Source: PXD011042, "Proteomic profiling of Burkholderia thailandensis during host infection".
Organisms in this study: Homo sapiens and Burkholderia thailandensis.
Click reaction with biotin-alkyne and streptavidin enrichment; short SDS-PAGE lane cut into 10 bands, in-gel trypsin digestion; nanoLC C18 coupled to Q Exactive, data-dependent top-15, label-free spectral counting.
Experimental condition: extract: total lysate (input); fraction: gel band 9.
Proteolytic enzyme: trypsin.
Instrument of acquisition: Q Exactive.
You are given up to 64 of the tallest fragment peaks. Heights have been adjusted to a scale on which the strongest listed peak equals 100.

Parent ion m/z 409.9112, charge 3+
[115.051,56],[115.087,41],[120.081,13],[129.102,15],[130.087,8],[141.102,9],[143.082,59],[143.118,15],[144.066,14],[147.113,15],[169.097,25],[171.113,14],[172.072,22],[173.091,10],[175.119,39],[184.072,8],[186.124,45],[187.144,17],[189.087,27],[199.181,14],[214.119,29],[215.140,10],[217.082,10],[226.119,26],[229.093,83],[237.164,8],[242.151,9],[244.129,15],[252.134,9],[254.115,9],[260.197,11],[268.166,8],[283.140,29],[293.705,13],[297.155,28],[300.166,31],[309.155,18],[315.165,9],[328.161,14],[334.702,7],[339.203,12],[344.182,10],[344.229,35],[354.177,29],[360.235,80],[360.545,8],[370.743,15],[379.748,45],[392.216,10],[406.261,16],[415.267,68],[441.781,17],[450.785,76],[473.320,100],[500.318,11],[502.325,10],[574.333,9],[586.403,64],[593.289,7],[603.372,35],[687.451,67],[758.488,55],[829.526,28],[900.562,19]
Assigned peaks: 175.119 [y1] | 360.235 [y3] | 473.320 [y4] | 237.164 [y4^2] | 586.403 [y5] | 293.705 [y5^2] | 687.451 [y6] | 344.229 [y6^2] | 758.488 [y7] | 379.748 [y7^2] | 829.526 [y8] | 415.267 [y8^2] | 900.562 [y9] | 450.785 [y9^2] | 500.318 [y10^2] | 115.051 [b2] | 229.093 [b3] | 328.161 [b4] | 370.743 [y7-18^2] | 406.261 [y8-18^2] | 441.781 [y9-18^2] | 300.166 [a4] | 115.087 [int AA-28] | 143.082 [int AA] | 143.118 [int VA-28] | 171.113 [int VA] | 172.072 [int GN] | 173.091 [int AT] | 186.124 [int GK] | 187.144 [int TL-28] | 214.119 [int NV] | 215.140 [int TL] | 226.119 [int AAT-18] | 242.151 [int VAA] | 244.129 [int AAT] | 315.165 [int AAAT]
Best candidate: GGNVAAATLIGKR
Match confidence: 99%
Mods: none
Elemental formula: C52H94N18O16
Theoretical neutral mass: 1226.7095 Da
Precursor mass error: +1.8 ppm
Intensity explained: 76%
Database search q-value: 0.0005
Taxon: Burkholderia thailandensis
Precursor neutral mass: 1226.712 Da
Residues the ladder does not order: G11-K12